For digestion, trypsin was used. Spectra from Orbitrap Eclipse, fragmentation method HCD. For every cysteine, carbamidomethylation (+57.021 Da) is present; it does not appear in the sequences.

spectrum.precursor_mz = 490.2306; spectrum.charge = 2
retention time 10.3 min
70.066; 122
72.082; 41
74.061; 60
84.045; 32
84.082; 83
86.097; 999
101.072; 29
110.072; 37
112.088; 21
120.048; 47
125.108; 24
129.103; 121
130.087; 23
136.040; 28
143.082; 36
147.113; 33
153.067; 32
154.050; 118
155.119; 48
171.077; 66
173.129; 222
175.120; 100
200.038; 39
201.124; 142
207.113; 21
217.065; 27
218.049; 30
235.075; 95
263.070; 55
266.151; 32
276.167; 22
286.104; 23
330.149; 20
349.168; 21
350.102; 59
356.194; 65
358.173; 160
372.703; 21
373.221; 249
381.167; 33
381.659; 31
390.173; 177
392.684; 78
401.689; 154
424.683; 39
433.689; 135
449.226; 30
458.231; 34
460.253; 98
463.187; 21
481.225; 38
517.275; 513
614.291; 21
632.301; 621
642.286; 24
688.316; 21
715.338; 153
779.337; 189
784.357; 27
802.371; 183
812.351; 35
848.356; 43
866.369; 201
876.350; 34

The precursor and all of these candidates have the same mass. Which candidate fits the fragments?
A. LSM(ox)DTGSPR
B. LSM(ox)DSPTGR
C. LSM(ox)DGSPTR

Best fit: C
Matched b and y ions stand at 9 for A, 9 for B and 12 for C.

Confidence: 99%
Interpreted peaks: 175.120 (y1) | 276.167 (y2) | 373.221 (y3) | 460.253 (y4) | 517.275 (y5) | 632.301 (y6) | 779.337 (y7) | 390.173 (y7^2) | 866.369 (y8) | 433.689 (y8^2) | 201.124 (b2) | 463.187 (b4) | 356.194 (y3-NH3) | 614.291 (y6-H2O) | 715.338 (y7-CH4SO) | 358.173 (y7-CH4SO^2) | 381.167 (y7-H2O^2) | 381.659 (y7-NH3^2) | 802.371 (y8-CH4SO) | 848.356 (y8-H2O) | 401.689 (y8-CH4SO^2) | 424.683 (y8-H2O^2) | 330.149 (b3-H2O) | 173.129 (a2) | 458.231 (prec-CH4SO^2) | 481.225 (prec-H2O^2) | 217.065 (int. SM(ox)-H2O) | 235.075 (int. SM(ox)) | 263.070 (int. M(ox)D) | 350.102 (int. SM(ox)D) | 70.066 (P immonium) | 74.061 (T immonium) | 86.097 (L/I immonium) | 112.088 (R-NH3 immonium)